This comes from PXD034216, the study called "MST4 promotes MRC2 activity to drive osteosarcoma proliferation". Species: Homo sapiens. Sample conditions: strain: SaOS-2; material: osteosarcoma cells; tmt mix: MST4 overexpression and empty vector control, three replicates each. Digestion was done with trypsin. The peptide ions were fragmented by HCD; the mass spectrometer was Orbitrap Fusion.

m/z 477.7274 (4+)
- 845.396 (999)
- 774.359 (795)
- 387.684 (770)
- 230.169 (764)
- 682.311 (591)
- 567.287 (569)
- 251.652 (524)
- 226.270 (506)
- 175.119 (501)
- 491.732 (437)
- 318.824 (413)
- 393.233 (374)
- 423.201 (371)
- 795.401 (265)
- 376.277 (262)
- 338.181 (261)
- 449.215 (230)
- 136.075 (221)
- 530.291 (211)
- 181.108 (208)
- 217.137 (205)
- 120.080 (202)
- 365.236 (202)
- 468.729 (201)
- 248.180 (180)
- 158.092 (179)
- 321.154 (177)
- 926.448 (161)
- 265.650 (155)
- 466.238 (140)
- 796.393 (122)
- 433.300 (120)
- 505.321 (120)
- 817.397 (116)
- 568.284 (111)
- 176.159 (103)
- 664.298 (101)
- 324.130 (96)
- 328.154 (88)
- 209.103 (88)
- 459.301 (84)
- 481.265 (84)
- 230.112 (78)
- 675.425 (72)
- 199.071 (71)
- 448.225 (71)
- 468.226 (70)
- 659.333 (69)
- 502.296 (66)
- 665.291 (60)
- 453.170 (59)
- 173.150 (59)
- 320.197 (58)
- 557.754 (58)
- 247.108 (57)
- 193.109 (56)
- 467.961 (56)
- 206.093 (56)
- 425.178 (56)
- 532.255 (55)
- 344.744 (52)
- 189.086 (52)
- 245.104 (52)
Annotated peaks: 175.119 [y1]; 338.181 [y2]; 466.238 [y3]; 567.287 [y4]; 682.311 [y5]; 795.401 [y6]; 532.255 [y8++]; 393.233 [b1]; 530.291 [b2]; 265.650 [b2++]; 659.333 [b3]; 774.359 [b4]; 387.684 [b4++]; 845.396 [b5]; 423.201 [b5++]; 491.732 [b6++]; 328.154 [b6+++]; 158.092 [y1-NH3]; 321.154 [y2-NH3]; 449.215 [y3-NH3]; 664.298 [y5-H2O]; 665.291 [y5-NH3]; 365.236 [a1]; 502.296 [a2]; 817.397 [a5]; 181.108 [internal-AH-CO]; 209.103 [internal-AH]; 230.112 [internal-TQ]; 324.130 [internal-DAH]; 453.170 [internal-HEDA]; 136.075 [Y immonium]; 230.169 [intact tag]
Best match: (+229.16)-YHEDAHMLDTQYR
Match probability: 99%
Runners-up: n/a
Modified residues: a TMT 6/10/11-plex tag on the N-terminus | Molecular formula: C80[13C]4H123N22[15N]O26S | Precursor mass error: -1.6 ppm | Protein: 3'-5' exoribonuclease HELZ2 (HELZ2, Q9BYK8) | Protein positions: 2661-2673 | Precursor neutral mass: 1906.880 Da | Order not fixed by the main ion series: none